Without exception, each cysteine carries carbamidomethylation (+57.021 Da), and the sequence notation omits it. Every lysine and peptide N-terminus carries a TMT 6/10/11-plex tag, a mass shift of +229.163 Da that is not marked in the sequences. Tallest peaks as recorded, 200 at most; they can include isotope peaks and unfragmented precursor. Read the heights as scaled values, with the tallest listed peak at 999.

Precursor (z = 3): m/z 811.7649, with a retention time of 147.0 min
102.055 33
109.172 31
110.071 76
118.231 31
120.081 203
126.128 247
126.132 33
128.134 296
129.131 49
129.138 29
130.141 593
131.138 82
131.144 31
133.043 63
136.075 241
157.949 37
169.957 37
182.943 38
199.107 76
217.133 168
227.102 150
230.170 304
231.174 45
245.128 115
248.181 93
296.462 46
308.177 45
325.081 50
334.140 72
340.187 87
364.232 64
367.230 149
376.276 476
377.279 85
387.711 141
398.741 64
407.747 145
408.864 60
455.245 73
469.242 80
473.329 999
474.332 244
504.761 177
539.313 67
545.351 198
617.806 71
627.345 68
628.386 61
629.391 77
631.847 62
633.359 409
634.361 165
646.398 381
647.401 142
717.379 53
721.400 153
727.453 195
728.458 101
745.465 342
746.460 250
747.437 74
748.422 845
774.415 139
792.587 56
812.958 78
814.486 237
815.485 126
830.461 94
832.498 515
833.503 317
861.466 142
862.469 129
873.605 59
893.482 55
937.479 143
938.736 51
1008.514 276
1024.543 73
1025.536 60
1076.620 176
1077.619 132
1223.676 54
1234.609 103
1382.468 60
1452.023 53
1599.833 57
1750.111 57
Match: TTITVSPFFGEYDICPK (prob. 0.99)
Modifications: only the fixed ones
Molecular formula: C107[13C]8H175N21[15N]2O32S
Error: +1.0 ppm
Share of listed intensity explained: 63%
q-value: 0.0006
Protein: PNPLA domain-containing protein (MMP23B, A0ABI7YDC0)
Protein's organism: Felis catus
Observed mass: 2432.273 Da
Residues whose order the peaks leave open: T1-I3, P7-F8, F9-E11, D13-I14
Fragment assignments: imm E at 102.055, imm F at 120.081, reporter ion at 126.128, reporter ion at 126.132, reporter ion at 128.134, reporter ion at 129.131, reporter ion at 129.138, reporter ion at 130.141, reporter ion at 131.138, reporter ion at 131.144, imm C(cam) at 133.043, imm Y at 136.075, internal PF-CO at 217.133, intact tag at 230.170, intact tag 13C at 231.174, internal PF at 245.128, internal FGE at 334.140, y1 at 376.276, y1 13C at 377.279, y2 at 473.329, y2 13C at 474.332, b3 at 545.351, b4-H2O at 628.386, y3 at 633.359, y3 13C at 634.361, b4 at 646.398, b4 13C at 647.401, b5-H2O at 727.453, b5-H2O 13C at 728.458, b5 at 745.465, b6-H2O at 814.486, b6-H2O 13C at 815.485, b6 at 832.498, b6 13C at 833.503, y5 at 861.466, y5 13C at 862.469, y6 at 1024.543, b8 at 1076.620, b8 13C at 1077.619

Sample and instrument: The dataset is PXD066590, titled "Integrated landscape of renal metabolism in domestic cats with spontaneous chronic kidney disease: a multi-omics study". The sample analysed here came from Felis catus. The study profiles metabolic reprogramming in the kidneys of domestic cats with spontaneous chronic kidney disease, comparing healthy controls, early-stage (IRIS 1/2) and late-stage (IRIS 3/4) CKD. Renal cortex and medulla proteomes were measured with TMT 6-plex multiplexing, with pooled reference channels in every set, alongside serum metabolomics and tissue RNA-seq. Sample conditions: material: kidney medulla. The enzyme used for digestion was trypsin. Mass spectrometer used: Orbitrap Fusion Lumos.